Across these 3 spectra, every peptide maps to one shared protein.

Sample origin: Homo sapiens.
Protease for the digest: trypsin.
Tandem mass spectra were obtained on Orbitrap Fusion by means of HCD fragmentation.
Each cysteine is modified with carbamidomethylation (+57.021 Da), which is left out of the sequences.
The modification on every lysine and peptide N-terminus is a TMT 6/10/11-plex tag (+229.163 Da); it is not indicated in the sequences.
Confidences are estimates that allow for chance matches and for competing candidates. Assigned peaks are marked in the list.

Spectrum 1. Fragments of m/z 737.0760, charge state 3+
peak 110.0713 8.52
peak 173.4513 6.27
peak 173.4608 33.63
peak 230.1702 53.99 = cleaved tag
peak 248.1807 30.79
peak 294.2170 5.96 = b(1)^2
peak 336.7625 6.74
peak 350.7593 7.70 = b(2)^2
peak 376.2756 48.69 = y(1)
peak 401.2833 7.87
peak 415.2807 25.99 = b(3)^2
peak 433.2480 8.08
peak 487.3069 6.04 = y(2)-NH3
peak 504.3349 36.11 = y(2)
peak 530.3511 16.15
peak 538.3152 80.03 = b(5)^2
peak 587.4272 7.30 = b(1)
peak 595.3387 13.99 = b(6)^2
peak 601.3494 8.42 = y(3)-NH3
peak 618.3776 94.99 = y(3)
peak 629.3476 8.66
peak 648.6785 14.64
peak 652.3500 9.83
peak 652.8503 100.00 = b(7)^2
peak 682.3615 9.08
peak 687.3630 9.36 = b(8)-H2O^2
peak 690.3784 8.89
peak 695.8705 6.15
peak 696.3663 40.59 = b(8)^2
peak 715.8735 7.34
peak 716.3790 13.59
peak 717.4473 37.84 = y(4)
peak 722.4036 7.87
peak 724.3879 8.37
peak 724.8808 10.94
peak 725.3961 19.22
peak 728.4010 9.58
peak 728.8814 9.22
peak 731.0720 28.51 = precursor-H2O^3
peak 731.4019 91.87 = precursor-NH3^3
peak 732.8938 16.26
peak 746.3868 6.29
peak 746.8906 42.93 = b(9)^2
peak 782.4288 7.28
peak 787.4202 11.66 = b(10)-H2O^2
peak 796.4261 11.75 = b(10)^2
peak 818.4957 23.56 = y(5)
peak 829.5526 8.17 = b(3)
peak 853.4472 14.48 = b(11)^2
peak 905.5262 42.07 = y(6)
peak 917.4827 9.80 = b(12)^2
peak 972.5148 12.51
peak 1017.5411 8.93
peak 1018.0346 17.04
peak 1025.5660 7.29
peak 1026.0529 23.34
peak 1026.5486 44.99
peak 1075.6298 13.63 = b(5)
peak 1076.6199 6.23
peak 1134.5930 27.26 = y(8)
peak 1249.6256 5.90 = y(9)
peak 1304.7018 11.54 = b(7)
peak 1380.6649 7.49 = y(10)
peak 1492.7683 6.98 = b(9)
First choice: KLEMDNDSTVNQK
Certainty: firm, 99%

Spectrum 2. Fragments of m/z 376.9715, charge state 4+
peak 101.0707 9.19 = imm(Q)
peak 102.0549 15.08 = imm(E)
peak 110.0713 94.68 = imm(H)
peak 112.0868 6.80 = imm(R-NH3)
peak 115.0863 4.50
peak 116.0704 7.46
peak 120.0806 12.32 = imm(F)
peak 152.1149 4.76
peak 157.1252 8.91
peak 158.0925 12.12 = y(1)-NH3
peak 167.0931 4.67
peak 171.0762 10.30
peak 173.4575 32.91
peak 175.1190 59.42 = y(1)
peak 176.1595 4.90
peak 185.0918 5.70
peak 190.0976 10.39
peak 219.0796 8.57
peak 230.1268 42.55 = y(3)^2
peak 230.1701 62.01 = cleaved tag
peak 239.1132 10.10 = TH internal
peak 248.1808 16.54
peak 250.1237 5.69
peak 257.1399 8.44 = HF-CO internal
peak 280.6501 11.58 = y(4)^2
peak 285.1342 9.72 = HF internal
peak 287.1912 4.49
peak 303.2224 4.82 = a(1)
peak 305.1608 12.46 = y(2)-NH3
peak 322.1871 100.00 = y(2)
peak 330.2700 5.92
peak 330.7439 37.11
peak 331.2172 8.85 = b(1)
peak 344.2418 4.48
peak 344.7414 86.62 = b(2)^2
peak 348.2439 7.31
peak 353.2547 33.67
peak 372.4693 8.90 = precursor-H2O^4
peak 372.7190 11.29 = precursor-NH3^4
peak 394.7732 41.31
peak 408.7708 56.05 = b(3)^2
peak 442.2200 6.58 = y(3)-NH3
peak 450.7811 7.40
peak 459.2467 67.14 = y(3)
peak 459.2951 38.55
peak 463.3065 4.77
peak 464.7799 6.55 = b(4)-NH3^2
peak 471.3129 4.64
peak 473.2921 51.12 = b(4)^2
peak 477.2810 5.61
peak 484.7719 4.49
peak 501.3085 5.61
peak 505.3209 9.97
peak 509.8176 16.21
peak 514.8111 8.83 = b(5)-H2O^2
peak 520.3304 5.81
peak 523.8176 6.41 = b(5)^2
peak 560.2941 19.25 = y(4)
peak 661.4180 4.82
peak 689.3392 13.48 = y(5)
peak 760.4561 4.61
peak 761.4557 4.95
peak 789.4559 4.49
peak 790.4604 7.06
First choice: TKQETHFR
Certainty: firm, 99%

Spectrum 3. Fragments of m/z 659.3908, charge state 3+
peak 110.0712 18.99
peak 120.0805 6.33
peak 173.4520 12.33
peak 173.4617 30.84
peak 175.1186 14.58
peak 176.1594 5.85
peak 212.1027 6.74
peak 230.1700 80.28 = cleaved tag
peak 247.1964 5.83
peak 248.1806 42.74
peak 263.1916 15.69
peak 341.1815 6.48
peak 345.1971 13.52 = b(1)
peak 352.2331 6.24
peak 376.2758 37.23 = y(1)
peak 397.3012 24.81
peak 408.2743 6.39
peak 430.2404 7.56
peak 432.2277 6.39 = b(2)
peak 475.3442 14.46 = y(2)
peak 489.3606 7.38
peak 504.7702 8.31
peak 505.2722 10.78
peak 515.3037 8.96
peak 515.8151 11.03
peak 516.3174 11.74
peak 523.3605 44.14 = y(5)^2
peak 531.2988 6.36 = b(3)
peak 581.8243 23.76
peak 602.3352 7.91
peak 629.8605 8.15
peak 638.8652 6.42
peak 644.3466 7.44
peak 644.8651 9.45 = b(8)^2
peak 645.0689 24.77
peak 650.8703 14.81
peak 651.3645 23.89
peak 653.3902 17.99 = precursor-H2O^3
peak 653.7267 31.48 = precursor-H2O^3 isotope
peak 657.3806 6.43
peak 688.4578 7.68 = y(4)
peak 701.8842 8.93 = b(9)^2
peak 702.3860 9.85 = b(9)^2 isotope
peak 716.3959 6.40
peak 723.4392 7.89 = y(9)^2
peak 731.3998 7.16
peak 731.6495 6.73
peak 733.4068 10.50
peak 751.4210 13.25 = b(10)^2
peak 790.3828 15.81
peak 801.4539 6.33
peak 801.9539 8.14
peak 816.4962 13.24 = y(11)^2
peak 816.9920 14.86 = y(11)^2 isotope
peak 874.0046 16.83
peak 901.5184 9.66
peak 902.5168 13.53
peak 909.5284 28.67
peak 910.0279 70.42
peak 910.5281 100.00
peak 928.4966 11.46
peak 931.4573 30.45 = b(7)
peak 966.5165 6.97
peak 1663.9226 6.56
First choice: DSVEGVDKNVVK
Certainty: firm, 99%

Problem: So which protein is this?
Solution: Leucine-rich repeat transmembrane protein CCDC168 (CCDC168, Q8NDH2).